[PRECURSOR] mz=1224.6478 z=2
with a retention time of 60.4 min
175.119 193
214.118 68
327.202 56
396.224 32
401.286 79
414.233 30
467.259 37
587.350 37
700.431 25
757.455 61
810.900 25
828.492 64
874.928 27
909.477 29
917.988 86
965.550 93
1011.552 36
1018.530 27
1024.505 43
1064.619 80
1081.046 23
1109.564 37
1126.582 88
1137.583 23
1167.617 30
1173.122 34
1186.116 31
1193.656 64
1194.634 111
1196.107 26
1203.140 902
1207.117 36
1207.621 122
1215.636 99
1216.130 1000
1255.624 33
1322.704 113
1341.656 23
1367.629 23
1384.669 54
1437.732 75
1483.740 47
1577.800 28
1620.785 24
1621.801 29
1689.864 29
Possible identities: {"[Carbamyl]-AVLSAEQLRDEEVHAGLGELLR": "99%"}
Molecular formula: C104H174N32O36 | Theoretical neutral mass: 2447.2769 Da | Intensity explained: 68% | From protein: Serpin H1 (SERPINH1, P50454) | Position in protein: 95-116 | Precursor neutral mass: 2447.281 Da
Assignments: 175.119 (y1); 214.118 (b2); 327.202 (b3); 396.224 (b4-H2O); 401.286 (y3); 414.233 (b4); 467.259 (b5-H2O); 587.350 (y5); 700.431 (y6); 757.455 (y7); 810.900 (b14++); 828.492 (y8); 874.928 (b16++); 909.477 (y16-NH3++); 917.988 (y16++); 965.550 (y9); 1011.552 (b9); 1024.505 (b19++); 1064.619 (y10); 1081.046 (b20++); 1109.564 (b10-NH3); 1126.582 (b10); 1137.583 (b21++); 1167.617 (y21++); 1193.656 (y11); 1215.636 (precursor-H2O++); 1216.130 (precursor-NH3++); 1255.624 (b11); 1322.704 (y12); 1367.629 (b12-NH3); 1384.669 (b12); 1437.732 (y13); 1483.740 (b13); 1620.785 (b14); 1621.801 (b14 iso1)

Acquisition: The sample under study is from Homo sapiens. Recorded for this sample: clinical group: histologically normal; time: fetal; material: testis; extract: basic reversed-phase peptide fractionation; method: basic reversed-phase fractionation, LTQ Orbitrap Elite; fraction: 07. Digestion was done with trypsin. Fragmentation was carried out by HCD.